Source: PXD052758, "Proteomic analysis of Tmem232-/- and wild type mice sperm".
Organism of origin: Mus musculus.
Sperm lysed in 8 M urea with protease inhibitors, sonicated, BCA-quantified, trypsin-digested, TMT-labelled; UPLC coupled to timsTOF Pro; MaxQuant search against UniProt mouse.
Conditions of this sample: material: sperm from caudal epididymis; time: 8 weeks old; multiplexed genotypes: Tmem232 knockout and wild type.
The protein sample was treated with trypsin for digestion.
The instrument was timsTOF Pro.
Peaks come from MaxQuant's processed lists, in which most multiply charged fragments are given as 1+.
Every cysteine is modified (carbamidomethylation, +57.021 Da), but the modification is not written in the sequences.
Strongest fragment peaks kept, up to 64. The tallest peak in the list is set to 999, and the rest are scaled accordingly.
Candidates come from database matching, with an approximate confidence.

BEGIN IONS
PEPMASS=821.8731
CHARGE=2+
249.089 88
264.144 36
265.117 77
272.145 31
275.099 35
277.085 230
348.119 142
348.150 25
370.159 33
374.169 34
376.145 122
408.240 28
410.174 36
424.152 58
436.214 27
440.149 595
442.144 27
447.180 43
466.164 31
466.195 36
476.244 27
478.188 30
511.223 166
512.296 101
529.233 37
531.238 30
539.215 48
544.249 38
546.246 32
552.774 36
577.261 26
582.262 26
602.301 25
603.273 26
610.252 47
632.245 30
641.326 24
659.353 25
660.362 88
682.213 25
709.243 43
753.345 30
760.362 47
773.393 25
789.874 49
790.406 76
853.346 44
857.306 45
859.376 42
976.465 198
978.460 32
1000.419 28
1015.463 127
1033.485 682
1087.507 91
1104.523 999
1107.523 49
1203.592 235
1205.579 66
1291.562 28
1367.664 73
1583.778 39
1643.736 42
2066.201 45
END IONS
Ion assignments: 512.30 y4; 659.35 y5; 790.41 y6; 976.47 y8; 1033.49 y9; 1104.52 y10; 552.77 y10++; 1203.59 y11; 602.30 y11++; 277.09 b2; 440.15 b3; 539.22 b4; 610.25 b5; 853.35 b8; 408.24 y3-NH3; 1015.46 y9-H2O; 1087.51 y10-NH3; 544.25 y10-NH3++; 603.27 b6-CH4SO; 249.09 a2; 511.22 a4; 582.26 a5; 789.87 precursor-CH4SO++
ID: M[+15.9949]EYVAGGEMFSHLR
P(correct): 0.99
Other possibilities: nothing close
Elemental formula: C71H107N19O22S2 | Error: +2.3 ppm | Cleavages seen: 8 of 13 | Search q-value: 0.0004 | Organism: Mus musculus | Observed mass: 1641.732 Da | Peptide ends: one end was not made by the enzyme